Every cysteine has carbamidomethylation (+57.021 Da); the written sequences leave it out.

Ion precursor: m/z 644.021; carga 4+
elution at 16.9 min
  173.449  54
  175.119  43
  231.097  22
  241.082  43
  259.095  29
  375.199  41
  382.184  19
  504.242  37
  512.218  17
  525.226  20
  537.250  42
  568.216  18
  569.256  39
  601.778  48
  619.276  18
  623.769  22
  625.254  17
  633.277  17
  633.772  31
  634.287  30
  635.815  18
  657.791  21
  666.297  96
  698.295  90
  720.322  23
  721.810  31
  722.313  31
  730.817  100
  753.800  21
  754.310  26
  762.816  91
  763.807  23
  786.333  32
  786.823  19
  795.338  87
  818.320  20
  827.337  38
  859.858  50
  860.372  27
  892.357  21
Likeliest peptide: M(ox)KKEEEEEEEENRM(ox)SEEAER (99%)
Elemental formula: C99H161N29O47S2
Monoisotopic mass: 2572.0541 Da
Intensity explained: 59%
Bond coverage: 9 of 19
Peak identities:
  175.119 y1
  375.199 y3
  504.242 y4
  525.226 b8²⁺
  537.250 y9-CH4SO²⁺
  569.256 y9²⁺
  601.778 y10-CH4SO²⁺
  625.254 y10-NH3²⁺
  633.772 y10²⁺
  666.297 y11-CH4SO²⁺
  698.295 y11²⁺
  720.322 y6
  730.817 y12-CH4SO²⁺
  754.310 y12-NH3²⁺
  762.816 y12²⁺
  795.338 y13-CH4SO²⁺
  827.337 y13²⁺

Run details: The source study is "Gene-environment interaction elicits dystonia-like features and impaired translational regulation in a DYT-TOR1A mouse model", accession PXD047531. The biological material was derived from Mus musculus. Proteolysis: trypsin. Instrument: Orbitrap Fusion, HCD.